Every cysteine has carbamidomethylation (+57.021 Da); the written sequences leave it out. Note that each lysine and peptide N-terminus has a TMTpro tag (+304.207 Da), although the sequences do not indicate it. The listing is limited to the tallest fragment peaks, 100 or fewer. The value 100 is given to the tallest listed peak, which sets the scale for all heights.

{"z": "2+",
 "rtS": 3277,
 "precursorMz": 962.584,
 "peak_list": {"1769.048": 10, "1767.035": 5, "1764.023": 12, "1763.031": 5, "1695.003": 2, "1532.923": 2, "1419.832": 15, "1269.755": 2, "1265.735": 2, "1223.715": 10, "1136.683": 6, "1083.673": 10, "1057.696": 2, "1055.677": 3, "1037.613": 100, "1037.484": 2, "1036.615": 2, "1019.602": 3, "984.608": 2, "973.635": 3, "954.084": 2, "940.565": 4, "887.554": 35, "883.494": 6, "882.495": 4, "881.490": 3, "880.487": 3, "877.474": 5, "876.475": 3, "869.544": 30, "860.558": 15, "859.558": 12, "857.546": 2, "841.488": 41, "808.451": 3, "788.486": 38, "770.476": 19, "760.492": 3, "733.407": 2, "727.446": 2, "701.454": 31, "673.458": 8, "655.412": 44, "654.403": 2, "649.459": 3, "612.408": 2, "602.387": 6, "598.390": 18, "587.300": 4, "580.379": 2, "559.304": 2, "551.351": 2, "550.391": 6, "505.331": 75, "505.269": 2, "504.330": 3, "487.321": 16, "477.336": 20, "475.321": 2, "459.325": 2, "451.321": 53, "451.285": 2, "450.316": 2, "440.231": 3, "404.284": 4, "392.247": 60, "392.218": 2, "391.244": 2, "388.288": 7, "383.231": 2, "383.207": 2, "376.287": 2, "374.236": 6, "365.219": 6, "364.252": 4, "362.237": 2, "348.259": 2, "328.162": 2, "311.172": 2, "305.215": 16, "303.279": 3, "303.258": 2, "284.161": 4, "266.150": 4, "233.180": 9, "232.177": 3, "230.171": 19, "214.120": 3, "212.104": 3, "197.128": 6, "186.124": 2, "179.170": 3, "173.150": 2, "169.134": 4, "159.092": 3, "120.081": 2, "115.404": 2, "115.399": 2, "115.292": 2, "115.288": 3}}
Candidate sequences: {"SLPVSVPVWGFK": "secure"}
PTMs: only the fixed ones | Chemical formula: C81[13C]14H148N16[15N]4O21 | Share of listed intensity explained: 76% | Backbone bonds with an ion: 11 of 11 | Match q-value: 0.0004 | From protein: Proline-rich AKT1 substrate 1 (AKT1S1, Q96B36) | Precursor neutral mass: 1923.153 Da | Order not fixed by the main ion series: none
Matched peaks:
ion	m/z
y1	451.321
y2	598.390
y3	655.412
y4	841.488
y5	940.565
y6	1037.613
y7	1136.683
y8	1223.715
y10	1419.832
y11	1532.923
b1	392.247
b2	505.331
b3	602.387
b4	701.454
b5	788.486
b6	887.554
b7	984.608
b8	1083.673
b9	1269.755
y2-H2O	580.379
b2-H2O	487.321
b5-H2O	770.476
b6-H2O	869.544
a1	364.252
a2	477.336
a4	673.458
a5	760.492
a6	859.558
a8	1055.677
int. PV-CO	169.134
int. PV	197.128
int. PVS-H2O	266.150
int. PVS	284.161
int. PVW	383.207
int. PVSV	383.231
int. PVWG	440.231
int. PVWGF	587.300
imm(F)	120.081
imm(W)	159.092
intact tag	305.215

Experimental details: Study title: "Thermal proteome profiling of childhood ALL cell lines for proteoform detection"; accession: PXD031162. Sampled organism(s): Homo sapiens. Recorded for this sample: material: cells; health: childhood B cell precursor acute lymphoblastic leukemia; extract: soluble protein after heat treatment; fraction: 56. Cleaved with trypsin. MS instrument: Q Exactive HF | fragmentation: HCD.